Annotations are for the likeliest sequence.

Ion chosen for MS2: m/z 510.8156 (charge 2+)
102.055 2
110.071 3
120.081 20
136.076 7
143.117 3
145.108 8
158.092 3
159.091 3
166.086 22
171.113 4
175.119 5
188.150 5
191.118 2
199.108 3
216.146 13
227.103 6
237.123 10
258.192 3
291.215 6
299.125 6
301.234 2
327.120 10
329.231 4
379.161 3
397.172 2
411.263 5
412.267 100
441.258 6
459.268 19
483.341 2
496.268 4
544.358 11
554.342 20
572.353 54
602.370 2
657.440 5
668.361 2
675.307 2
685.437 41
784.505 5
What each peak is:
  166.09 y1 +F
  237.12 y2 +A
  258.19 b1 +(itraq4)-L
  459.27 b4 +GGS
  572.35 b5 +L
  685.44 b6 +I
  784.51 b7 +V
  441.26 b4-H2O
  554.34 b5-H2O
  544.36 a5
  657.44 a6
  143.12 internal VA-CO
  171.11 internal VA
  120.08 imm. F
  145.11 whole tag
Rank 1: (itraq4)-LGGSLIVAF
Conf.: 99%
Mods: an iTRAQ 4-plex tag on the N-terminus
Molecular formula: C46[13C]3H81N10[15N]O12
Explained intensity: 53%
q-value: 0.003
Organism: Mus musculus
Neutral mass: 1019.617 Da

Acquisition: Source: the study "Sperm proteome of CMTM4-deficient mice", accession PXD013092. Species: Mus musculus. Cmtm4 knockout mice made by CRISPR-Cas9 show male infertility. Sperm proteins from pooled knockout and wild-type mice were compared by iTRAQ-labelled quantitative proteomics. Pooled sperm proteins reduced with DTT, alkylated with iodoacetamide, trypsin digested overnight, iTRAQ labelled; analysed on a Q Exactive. The sample: material: sperm; itraq mix: Cmtm4 knockout and wild type. Enzyme: trypsin. Instrument: Q Exactive.